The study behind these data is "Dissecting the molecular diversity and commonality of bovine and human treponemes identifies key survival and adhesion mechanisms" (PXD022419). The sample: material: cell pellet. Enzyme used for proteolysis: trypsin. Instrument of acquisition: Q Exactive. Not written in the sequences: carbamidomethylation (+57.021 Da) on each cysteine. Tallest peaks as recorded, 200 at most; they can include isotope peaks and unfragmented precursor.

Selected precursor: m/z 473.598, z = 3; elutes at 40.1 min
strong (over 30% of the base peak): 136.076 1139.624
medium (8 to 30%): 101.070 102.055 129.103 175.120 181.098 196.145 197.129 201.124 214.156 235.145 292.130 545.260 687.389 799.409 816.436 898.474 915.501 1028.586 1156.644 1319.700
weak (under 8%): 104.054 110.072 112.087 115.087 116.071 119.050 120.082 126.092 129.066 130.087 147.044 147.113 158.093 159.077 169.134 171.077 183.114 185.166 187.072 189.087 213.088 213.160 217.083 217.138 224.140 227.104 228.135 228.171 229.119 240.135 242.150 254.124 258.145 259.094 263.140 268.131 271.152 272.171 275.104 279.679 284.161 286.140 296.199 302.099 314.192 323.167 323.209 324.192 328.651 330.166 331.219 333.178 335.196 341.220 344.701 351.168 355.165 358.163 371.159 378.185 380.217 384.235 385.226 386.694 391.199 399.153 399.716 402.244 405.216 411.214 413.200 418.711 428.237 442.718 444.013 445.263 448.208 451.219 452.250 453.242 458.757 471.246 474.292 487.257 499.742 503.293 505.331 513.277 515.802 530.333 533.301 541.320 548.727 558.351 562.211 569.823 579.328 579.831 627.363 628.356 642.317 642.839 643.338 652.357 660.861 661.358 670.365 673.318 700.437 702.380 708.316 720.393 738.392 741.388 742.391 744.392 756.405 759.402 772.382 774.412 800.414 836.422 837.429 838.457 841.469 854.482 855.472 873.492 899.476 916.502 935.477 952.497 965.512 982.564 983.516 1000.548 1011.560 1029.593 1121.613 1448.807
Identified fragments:
mz,ion
101.070,Q immonium
102.055,E immonium
112.087,R-NH3 immonium
136.076,Y immonium
158.093,y1-NH3
175.120,y1
185.166,internal IV-CO
201.124,internal VE-CO
213.160,internal IV
214.156,internal QI-CO
228.135,internal IN
229.119,internal VE
235.145,a2
242.150,internal QI
259.094,internal EE
263.140,b2
271.152,internal NR
279.679,y4^2
292.130,internal YQ
314.192,y2-NH3
331.219,y2
335.196,y5-H2O^2
341.220,internal QIV
358.163,internal VEE
384.235,internal INR
391.199,b3
399.716,y6-H2O^2
405.216,internal YQI
428.237,y3-NH3
445.263,y3
471.246,internal IVEE
487.257,b4-NH3
513.277,internal EINR
541.320,y4-NH3
558.351,y4
569.823,y9-H2O^2
670.365,y5-NH3
687.389,y5
799.409,y6-NH3
800.414,y6-NH3 isotope
816.436,y6
898.474,y7-NH3
899.476,y7-NH3 isotope
915.501,y7
916.502,y7 isotope
1011.560,y8-NH3
1028.586,y8
1029.593,y8 isotope
1139.624,y9-NH3
1156.644,y9
1319.700,y10
Top hit: VYQIVEEINRR (99%)
Chemical formula: C62H103N19O19; Explained intensity: 65%; Bond coverage: 10 of 10; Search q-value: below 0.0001; Observed mass: 1417.772 Da